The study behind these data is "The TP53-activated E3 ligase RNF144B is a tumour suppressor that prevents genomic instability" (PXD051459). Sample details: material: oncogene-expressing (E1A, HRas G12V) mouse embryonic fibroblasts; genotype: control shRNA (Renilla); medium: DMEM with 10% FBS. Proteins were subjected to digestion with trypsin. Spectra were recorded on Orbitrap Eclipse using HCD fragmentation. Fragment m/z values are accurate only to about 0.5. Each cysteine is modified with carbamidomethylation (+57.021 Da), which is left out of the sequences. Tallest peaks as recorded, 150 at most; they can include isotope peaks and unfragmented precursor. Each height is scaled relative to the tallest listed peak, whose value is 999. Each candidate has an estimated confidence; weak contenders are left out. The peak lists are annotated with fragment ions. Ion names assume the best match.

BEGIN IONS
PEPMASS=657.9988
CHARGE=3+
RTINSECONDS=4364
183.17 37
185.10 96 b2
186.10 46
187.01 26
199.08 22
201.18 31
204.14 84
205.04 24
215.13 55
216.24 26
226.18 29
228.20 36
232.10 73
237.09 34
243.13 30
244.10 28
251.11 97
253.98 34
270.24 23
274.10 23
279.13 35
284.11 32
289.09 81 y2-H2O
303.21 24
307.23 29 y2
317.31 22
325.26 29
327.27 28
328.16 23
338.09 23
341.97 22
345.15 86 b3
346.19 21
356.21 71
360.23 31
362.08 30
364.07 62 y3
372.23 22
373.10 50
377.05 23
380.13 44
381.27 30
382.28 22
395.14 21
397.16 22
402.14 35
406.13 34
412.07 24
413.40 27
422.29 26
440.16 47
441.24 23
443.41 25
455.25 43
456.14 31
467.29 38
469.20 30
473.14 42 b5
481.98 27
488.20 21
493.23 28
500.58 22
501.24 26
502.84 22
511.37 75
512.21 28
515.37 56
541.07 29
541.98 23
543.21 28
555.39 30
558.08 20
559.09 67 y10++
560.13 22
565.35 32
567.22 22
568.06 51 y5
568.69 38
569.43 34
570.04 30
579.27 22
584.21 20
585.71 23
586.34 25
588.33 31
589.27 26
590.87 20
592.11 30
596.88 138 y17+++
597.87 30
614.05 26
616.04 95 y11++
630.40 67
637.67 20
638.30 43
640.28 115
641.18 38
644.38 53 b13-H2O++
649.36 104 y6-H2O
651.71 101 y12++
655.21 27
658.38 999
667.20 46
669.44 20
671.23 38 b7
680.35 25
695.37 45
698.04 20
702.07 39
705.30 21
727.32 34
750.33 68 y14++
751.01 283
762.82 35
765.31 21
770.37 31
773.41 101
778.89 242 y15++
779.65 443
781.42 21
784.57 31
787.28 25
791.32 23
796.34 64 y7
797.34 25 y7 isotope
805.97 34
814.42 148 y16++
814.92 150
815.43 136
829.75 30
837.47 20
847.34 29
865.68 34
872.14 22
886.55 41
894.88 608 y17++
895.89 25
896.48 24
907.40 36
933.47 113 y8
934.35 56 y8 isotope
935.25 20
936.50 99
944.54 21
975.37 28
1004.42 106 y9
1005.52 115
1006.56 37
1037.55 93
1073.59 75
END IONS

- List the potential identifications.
  AICAGPTALLAHEVGFGCK (high)

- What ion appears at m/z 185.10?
  You are looking at b2 at m/z 185.10, which corresponds to the first 2 residues (AI), charge 1+.